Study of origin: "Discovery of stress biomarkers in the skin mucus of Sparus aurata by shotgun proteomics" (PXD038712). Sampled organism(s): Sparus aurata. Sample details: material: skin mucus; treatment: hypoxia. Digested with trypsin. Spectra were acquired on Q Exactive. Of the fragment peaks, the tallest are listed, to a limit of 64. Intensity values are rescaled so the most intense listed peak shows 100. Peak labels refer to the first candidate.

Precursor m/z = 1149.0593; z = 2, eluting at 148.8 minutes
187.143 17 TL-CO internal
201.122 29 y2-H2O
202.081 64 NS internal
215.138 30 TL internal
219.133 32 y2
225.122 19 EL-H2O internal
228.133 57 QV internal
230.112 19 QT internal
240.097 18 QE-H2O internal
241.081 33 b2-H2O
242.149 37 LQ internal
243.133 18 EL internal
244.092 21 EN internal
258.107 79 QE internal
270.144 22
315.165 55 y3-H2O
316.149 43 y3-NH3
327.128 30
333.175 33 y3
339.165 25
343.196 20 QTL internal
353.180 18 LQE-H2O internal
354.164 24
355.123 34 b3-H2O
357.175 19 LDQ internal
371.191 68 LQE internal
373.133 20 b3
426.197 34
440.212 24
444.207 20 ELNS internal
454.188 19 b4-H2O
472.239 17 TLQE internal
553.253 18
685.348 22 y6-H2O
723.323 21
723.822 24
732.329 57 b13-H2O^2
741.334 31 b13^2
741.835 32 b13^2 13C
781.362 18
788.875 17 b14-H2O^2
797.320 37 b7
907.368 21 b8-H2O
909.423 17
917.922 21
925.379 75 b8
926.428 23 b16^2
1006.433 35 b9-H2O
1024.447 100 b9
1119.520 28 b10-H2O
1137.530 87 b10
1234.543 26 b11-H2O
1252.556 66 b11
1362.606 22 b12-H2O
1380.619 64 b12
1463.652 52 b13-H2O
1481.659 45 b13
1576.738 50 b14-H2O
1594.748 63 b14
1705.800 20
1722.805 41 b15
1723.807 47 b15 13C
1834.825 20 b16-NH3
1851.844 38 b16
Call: EENVGMHQVLDQTLQELNSL - very strong, 99%
Calculated mass: 2296.1005 Da; Share of listed intensity explained: 87%; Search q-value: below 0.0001; From protein: Tropomyosin 4b (tpm4b, A0A671YYI6); Protein positions: 265-284; Organism: Sparus aurata